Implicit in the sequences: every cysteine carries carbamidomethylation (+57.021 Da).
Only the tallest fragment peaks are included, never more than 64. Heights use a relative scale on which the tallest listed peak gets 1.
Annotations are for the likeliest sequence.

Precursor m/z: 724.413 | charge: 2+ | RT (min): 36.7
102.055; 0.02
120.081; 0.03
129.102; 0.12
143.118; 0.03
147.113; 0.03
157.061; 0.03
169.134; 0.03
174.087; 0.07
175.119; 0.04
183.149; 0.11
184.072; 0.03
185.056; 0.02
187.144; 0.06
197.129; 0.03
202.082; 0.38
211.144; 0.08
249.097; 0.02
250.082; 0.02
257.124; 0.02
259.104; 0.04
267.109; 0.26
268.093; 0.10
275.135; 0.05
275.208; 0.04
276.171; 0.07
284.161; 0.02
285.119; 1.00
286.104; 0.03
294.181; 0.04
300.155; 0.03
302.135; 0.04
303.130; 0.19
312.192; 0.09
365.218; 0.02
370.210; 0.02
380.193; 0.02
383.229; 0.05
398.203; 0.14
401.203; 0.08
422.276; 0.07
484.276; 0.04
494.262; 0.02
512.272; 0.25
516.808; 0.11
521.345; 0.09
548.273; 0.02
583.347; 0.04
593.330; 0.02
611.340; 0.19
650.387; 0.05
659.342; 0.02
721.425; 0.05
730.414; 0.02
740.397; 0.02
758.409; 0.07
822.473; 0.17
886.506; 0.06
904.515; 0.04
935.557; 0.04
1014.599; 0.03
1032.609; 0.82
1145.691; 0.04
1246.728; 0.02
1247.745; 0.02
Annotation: 147.113 y1+ | 275.208 y2+ | 422.276 y3+ | 521.345 y4+ | 650.387 y5+ | 721.425 y6+ | 822.473 y7+ | 935.557 y8+ | 1032.609 y9+ | 516.808 y9++ | 1145.691 y10+ | 202.082 b2+ | 303.130 b3+ | 129.102 y1-H2O+ | 1014.599 y9-H2O+ | 184.072 b2-H2O+ | 185.056 b2-NH3+ | 285.119 b3-H2O+ | 286.104 b3-NH3+ | 398.203 b4-H2O+ | 174.087 a2+ | 275.135 a3+ | 183.149 int. IP-CO | 211.144 int. IP | 276.171 int. FK | 294.181 int. TIP-H2O | 300.155 int. AEV | 302.135 int. TAE | 312.192 int. TIP | 383.229 int. PITA | 401.203 int. TAEV | 512.272 int. PITAE | 611.340 int. PITAEV | 102.055 imm(E) | 120.081 imm(F)
Assignment: NSTIPITAEVFKK
Confidence: almost certain
Modifications: none
Intensity explained: 80%
Protein: Malate dehydrogenase, mitochondrial (MDH2, P40926)
Protein positions: 145-157

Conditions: Species of origin: Homo sapiens. These are HCD spectra.